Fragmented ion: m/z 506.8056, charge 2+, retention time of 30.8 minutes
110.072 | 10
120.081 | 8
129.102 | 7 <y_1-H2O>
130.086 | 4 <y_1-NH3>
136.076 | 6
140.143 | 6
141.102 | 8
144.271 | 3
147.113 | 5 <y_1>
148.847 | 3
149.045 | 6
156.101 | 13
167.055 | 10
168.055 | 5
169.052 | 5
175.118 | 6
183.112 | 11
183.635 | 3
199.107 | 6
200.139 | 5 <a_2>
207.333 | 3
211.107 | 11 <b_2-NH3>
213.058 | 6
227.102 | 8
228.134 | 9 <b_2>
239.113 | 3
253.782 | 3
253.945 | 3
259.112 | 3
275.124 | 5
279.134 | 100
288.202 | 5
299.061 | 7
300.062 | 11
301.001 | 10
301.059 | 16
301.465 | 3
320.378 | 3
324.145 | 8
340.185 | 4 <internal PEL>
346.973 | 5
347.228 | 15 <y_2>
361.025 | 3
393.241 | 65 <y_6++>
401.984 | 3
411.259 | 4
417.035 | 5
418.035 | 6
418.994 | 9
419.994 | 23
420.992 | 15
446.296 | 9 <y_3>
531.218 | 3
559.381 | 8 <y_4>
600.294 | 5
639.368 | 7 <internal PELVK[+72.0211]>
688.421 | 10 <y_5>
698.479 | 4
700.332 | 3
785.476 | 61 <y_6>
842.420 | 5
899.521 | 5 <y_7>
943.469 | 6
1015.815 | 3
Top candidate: INPELVK[+72.0211]K 0.90
Monoisotopic mass: 1011.5964 Da
Explained intensity: 35%
Order taken from the database: none

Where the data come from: The sample was taken from Frankliniella sp. BIOUG14947-G11. Sample details: material: whole insect; extract: anti-lactyllysine immunoaffinity enrichment. Digested with trypsin. The instrument in this experiment was Q Exactive HF; ions were fragmented by HCD.